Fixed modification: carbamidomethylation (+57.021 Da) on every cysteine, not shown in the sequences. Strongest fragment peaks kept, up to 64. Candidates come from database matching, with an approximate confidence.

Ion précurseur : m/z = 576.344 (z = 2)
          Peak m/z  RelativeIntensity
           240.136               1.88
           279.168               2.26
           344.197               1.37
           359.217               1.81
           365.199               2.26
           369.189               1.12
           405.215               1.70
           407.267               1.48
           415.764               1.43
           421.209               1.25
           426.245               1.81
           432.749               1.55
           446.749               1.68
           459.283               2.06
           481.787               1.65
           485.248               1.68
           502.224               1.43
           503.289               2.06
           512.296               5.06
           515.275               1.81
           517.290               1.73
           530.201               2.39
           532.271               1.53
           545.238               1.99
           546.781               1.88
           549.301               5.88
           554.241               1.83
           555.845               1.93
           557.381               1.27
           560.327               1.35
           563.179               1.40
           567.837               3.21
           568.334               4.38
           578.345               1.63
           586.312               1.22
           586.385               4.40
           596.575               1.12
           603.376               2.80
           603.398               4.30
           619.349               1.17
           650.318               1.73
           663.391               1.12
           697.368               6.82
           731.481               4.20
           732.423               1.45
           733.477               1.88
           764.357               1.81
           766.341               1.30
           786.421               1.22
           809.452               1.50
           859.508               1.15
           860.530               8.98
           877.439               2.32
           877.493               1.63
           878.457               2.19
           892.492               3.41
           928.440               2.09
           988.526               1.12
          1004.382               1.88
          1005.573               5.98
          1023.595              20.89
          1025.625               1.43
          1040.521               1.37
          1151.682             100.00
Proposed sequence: KYEKPVFLK (0.99)
Share of listed intensity explained: 66%
Bond coverage: 7 of 8
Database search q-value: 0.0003
Protein: Outer membrane receptor proteins, mostly Fe transport (SAMN05444388_113112, A0A1M5UEQ7)
Location: 72-80
Taxon: Flavobacterium johnsoniae
Measured neutral mass: 1150.673 Da
Order not shown by the fragments: P5-V6
Peak identities: 407.267 y3 | 603.376 y5 | 731.481 y6 | 860.530 y7 | 1023.595 y8 | 512.296 y8++ | 421.209 b3 | 549.301 b4 | 892.492 b7 | 446.749 b7++ | 1005.573 b8 | 503.289 b8++ | 532.271 b4-NH3 | 567.837 prec-NH3++ | 1151.682 prec | 344.197 int(PVF) | 568.334 prec-NH3++ isotope

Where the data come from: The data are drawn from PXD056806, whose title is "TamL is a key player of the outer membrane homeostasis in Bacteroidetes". Source species: Flavobacterium johnsoniae. Experimental condition: medium: CYE medium. Protein cleavage by trypsin. Run on timsTOF Pro.